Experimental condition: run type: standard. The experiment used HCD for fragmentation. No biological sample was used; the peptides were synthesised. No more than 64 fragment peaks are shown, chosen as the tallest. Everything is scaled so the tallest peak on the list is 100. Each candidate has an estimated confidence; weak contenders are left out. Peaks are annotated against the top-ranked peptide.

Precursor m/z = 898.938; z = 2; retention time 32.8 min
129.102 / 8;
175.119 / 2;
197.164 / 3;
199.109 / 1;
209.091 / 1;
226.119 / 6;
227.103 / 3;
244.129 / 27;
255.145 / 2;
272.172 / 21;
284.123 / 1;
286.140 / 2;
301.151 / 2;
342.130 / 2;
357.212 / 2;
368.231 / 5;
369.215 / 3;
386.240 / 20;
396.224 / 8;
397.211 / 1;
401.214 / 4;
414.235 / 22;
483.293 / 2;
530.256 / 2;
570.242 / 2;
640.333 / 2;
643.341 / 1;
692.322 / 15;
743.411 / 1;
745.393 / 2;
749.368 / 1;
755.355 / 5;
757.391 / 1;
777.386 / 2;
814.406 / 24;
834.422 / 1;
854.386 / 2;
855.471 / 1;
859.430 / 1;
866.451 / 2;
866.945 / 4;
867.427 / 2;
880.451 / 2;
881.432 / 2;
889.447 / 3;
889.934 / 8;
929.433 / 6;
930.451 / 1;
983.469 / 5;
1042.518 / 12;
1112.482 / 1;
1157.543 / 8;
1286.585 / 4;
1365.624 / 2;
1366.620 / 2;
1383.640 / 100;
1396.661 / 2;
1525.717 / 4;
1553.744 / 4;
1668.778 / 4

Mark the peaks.
175.119 y1 +R | 272.172 y2 +P | 401.214 y3 +E | 530.256 y4 +E | 643.341 y5 +L | 757.391 y6 +N | 814.406 y7 +G | 929.433 y8 +D | 1042.518 y9 +L | 1157.543 y10 +D | 1286.585 y11 +E | 1383.640 y12 +P | 692.322 y12++ | 1553.744 y14 +GI | 1668.778 y15 +D | 244.129 b2 +KD | 301.151 b3 +G | 414.235 b4 +I | 640.333 b6 +PE | 755.355 b7 +D | 983.469 b9 +LD | 1396.661 b13 | 255.145 y2-NH3 | 1365.624 y12-H2O | 1366.620 y12-NH3 | 226.119 b2-H2O | 227.103 b2-NH3 | 284.123 b3-NH3 | 396.224 b4-H2O | 397.211 b4-NH3 | 386.240 a4 | 889.934 prec-H2O++ | 286.140 int DGI | 342.130 int PED | 570.242 int PEDLD

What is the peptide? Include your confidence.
{"KDGIPEDLDGNLEEPR": "very strong"}

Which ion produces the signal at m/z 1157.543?
m/z: 1157.543 | Ion: y10 | Description: the last 10 residues (DLDGNLEEPR), charge 1+

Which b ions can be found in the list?
b2, b3, b4, b6, b7, b9 and b13.